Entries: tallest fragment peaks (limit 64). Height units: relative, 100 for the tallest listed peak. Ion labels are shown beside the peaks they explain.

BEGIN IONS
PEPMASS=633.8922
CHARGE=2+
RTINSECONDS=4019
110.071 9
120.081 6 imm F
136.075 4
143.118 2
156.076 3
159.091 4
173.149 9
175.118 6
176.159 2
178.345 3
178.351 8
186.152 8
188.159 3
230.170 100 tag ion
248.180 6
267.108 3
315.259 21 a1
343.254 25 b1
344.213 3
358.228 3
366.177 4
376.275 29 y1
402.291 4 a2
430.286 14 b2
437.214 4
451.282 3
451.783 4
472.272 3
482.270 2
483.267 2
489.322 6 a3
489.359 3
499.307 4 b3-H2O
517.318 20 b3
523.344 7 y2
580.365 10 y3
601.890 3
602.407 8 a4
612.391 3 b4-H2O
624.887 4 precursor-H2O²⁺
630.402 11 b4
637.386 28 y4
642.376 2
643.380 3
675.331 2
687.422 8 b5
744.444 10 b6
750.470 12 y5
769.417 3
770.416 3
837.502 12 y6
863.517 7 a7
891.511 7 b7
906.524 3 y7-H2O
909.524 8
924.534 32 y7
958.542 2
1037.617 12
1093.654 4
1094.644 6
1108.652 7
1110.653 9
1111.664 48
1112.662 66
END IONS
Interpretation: [TMT6plex]-LSSLGGFK[TMT6plex] 99%
Mods: a TMT 6/10/11-plex tag on the N-terminus and a TMT 6/10/11-plex tag on K8
Formula: C53[13C]8H101N11[15N]2O15
Calculated monoisotopic mass: 1265.7749 Da
Error: -4.0 ppm
Backbone bonds with an ion: 7 of 7
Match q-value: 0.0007
Source protein: Stalled ribosome sensor GCN1 (GCN1, Q92616)
Position in protein: 592-599
Residues the ladder does not order: none

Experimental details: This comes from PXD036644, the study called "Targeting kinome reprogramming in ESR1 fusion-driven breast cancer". Species listed for the study: Homo sapiens and Mus musculus. Sample conditions: material: patient-derived xenograft tumor; clinical group: ER-positive breast cancer; fraction: 05. The peptides come from proteins digested with trypsin. MS instrument: LTQ Orbitrap | fragmentation: HCD.